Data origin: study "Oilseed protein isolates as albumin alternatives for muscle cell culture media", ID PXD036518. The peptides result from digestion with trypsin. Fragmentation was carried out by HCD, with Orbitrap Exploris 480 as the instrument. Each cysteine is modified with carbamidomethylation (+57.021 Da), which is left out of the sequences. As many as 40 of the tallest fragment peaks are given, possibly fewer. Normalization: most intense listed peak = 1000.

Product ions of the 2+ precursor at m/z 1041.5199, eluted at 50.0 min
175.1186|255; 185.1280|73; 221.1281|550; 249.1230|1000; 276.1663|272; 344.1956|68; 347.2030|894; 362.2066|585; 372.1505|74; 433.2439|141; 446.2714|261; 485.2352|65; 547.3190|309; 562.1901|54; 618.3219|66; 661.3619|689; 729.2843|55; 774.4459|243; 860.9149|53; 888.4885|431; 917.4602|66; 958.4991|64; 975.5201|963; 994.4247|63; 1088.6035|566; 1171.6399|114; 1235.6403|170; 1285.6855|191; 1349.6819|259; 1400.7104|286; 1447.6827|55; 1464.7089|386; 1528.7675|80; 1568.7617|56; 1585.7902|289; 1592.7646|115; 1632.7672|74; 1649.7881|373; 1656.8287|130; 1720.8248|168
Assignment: TFLAGQDNM[Oxidation]LSNINTVATR 99%
Modifications: oxidation on M9; Precursor neutral mass: 2081.025 Da; Order not fixed by the main ion series: T1-F2
Labelled peaks:
y1	175.1186
internal LA	185.1280
a2	221.1281
b2	249.1230
y2	276.1663
b3-H2O	344.1956
y3	347.2030
b3	362.2066
internal AGQD	372.1505
b4	433.2439
y4	446.2714
y5	547.3190
b6	618.3219
y6	661.3619
y7	774.4459
y16++	860.9149
y8	888.4885
y17++	917.4602
y9-NH3	958.4991
y9	975.5201
b9	994.4247
y10	1088.6035
y11-CH4SO	1171.6399
y11	1235.6403
y12-CH4SO	1285.6855
y12	1349.6819
y13-CH4SO	1400.7104
y13-NH3	1447.6827
y13	1464.7089
y14-CH4SO	1528.7675
y15-CH4SO	1585.7902
y14	1592.7646
y15-NH3	1632.7672
y15	1649.7881
y16-CH4SO	1656.8287
y16	1720.8248